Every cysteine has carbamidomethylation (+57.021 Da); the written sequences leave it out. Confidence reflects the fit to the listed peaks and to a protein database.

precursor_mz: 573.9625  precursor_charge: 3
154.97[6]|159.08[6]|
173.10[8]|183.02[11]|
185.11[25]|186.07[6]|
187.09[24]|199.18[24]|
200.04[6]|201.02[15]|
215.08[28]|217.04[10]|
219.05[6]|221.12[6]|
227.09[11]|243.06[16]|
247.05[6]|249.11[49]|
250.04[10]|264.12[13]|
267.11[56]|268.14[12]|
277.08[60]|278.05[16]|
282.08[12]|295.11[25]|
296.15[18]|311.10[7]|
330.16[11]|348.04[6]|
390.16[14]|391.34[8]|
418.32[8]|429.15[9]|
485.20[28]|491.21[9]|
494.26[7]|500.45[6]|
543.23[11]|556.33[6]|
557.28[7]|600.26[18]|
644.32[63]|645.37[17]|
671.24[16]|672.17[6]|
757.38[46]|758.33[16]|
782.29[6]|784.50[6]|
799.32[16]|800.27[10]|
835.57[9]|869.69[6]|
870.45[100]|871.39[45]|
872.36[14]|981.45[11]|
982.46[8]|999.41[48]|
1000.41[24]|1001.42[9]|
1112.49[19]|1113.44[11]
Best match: FFVTLLEAQADYHR[+10.0083] (confident)
Mods: a heavy SILAC label on R14; Elemental formula: C74[13C]6H116N16[15N]4O22; Calculated monoisotopic mass: 1718.8656 Da; Mass error: +0.1 ppm; Share of listed intensity explained: 49%; Source protein: Rho GTPase-activating protein 17 (ARHGAP17, Q68EM7); Position in protein: 211-224; Organism: Homo sapiens; Order not fixed by the main ion series: V3-L5, Y12-H13
Ions assigned:
- y1, 185.11
- y3++, 243.06
- a2, 267.11
- b2-H2O, 277.08
- b2, 295.11
- y3, 485.20
- y8-H2O++, 491.21
- y8++, 500.45
- y4, 600.26
- y5, 671.24
- y5 13C, 672.17
- y6-NH3, 782.29
- y6, 799.32
- y6 13C, 800.27
- y7, 870.45
- y7 13C, 871.39
- y8-H2O, 981.45
- y8-H2O 13C, 982.46
- y8, 999.41
- y8 13C, 1000.41
- y9, 1112.49
- y9 13C, 1113.44

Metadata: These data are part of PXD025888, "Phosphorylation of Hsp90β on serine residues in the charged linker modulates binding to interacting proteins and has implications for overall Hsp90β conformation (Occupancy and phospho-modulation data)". Source species: Homo sapiens. Data acquired on Orbitrap Fusion. Fragment m/z values are accurate only to about 0.5.